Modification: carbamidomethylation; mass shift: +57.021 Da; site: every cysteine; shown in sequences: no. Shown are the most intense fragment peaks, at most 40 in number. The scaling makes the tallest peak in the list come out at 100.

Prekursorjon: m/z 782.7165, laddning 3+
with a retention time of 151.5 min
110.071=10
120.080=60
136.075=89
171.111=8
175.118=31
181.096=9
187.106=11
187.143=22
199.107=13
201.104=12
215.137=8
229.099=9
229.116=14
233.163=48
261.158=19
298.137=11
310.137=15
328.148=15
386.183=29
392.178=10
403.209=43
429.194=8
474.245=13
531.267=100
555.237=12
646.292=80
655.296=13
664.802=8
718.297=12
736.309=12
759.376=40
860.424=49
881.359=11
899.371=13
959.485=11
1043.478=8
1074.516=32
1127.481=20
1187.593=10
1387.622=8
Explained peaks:
175.118 y1 +R
403.209 y3 +PM
474.245 y4 +A
531.267 y5 +G
646.292 y6 +D
759.376 y7 +L
860.424 y8 +T
959.485 y9 +V
1074.516 y10 +D
1187.593 y11 +I
1043.478 y19 2+
261.158 b2 +FI
1387.622 b12
386.183 y3-NH3
229.116 y4-NH3 2+
233.163 a2
171.111 internal-PT-CO
181.096 internal-PT-H2O
187.143 internal-TL-CO
199.107 internal-PT
201.104 internal-PM-CO
215.137 internal-TL
229.099 internal-PM
310.137 internal-PTE-H2O
328.148 internal-PTE
392.178 internal-YID
429.194 internal-PTET
555.237 internal-YYID
120.080 imm. F
136.075 imm. Y
Putative IDs:
  FIPTETGSYYIDVTLDGAPMR (99%)
Modifications: none; Monoisotopic mass: 2345.1249 Da; Backbone bonds with an ion: 11 of 20; Measured neutral mass: 2345.128 Da; Residues the ladder does not order: F1-I2, P3-Y10, P19-M20

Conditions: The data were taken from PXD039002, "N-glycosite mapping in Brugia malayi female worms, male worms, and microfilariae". Source species: Brugia malayi. Sample conditions: material: whole worms; time: adult male; treatment: PNGase F deglycosylation in 18O water; extract: total tryptic peptides (no enrichment). The proteins were cleaved with trypsin. Run on Q Exactive.